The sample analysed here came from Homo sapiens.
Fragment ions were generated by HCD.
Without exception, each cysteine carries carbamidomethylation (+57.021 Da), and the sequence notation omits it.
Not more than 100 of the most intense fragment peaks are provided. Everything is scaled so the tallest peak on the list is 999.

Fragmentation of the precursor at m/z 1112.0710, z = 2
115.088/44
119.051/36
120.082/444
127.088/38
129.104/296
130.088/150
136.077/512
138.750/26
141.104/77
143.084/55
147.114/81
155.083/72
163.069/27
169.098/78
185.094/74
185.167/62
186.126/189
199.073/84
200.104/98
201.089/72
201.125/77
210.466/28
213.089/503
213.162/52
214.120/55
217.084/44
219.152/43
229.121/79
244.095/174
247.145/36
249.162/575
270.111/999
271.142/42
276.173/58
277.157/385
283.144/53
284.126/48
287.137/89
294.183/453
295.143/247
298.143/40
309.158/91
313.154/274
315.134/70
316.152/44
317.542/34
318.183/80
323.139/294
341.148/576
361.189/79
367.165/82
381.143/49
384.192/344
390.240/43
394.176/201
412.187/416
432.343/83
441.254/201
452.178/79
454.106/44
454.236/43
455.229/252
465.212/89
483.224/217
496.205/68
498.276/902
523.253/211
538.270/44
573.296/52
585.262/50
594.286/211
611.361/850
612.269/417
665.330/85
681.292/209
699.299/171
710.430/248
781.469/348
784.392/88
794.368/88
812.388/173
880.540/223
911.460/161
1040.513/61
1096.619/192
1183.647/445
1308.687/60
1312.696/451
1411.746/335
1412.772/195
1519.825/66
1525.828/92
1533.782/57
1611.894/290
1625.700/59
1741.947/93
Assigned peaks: 115.09 (AA-CO internal), 120.08 (F immonium), 129.10 (y1-H2O), 130.09 (y1-NH3), 143.08 (AA internal), 147.11 (y1), 185.09 (a2), 185.17 (LV-CO internal), 199.07 (ES-H2O internal), 200.10 (GAA internal), 201.09 (AE internal), 201.13 (SL internal), 213.09 (b2), 213.16 (LV internal), 214.12 (AAA internal), 217.08 (ES internal), 229.12 (VE internal), 244.10 (DGA internal), 270.11 (b3), 271.14 (GAAA internal), 276.17 (y2-H2O), 277.16 (y2-NH3), 294.18 (y2), 298.14 (VES-H2O internal), 313.15 (a4), 315.13 (DGAA internal), 316.15 (VES internal), 318.18 (IGF internal), 323.14 (b4-H2O), 341.15 (b4), 384.19 (a5), 394.18 (b5-H2O), 412.19 (b5), 441.25 (y3), 455.23 (a6), 465.21 (b6-H2O), 483.22 (b6), 498.28 (y4), 611.36 (y5), 612.27 (b7), 681.29 (b8-H2O), 699.30 (b8), 710.43 (y6), 781.47 (y7), 784.39 (a9), 812.39 (b9), 880.54 (y8), 911.46 (b10), 1096.62 (y10), 1183.65 (y11), 1312.70 (y12)
Sequence: PDGAAAESLVESSEVAVIGFFK (99%)
Mods: none
Mass error: +7.5 ppm
Matched intensity: 72%
Source protein: Protein disulfide-isomerase (P4HB, P07237)
Taxon: Homo sapiens
Observed mass: 2222.127 Da
Residues whose order the peaks leave open: P1-D2, S13-E14